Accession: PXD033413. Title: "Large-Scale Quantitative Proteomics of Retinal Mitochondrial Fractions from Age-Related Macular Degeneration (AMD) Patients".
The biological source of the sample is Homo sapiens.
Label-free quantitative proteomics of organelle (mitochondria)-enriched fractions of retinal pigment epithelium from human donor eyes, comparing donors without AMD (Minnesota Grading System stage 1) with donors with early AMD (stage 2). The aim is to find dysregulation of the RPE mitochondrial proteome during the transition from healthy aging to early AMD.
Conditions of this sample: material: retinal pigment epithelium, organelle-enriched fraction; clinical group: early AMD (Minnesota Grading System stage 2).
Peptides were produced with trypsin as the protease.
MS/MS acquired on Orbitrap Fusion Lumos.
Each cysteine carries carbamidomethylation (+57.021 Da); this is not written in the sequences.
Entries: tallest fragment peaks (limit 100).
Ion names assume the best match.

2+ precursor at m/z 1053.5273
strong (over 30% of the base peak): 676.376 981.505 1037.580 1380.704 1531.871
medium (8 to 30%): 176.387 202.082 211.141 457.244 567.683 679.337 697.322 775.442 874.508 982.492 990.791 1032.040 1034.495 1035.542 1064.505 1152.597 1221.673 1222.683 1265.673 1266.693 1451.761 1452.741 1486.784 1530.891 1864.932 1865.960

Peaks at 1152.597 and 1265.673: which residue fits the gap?
The difference is 113.076, which corresponds to leucine or isoleucine (L/I), residue mass 113.084.

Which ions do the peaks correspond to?
676.38 (y5), 775.44 (y6 +V), 874.51 (y7 +V), 1037.58 (y8 +Y), 1152.60 (y9 +D), 1265.67 (y10 +L), 1380.70 (y11 +D), 1451.76 (y12 +A), 1864.93 (y16), 981.51 (y17^2 +P)

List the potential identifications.
SGPPTSQADLDYVVPQIYR [very strong]

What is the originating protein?
GPI ethanolamine phosphate transferase 3, catalytic subunit (PIGO, Q8TEQ8), residues 784 to 802.

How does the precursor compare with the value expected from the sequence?
The m/z should be 1053.5287 in theory, so the error is -1.4 ppm.

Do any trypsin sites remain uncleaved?
No missed cleavages.

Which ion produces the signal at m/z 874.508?
You are looking at y7 at m/z 874.508, which corresponds to the last 7 residues (VVPQIYR), charge 1+.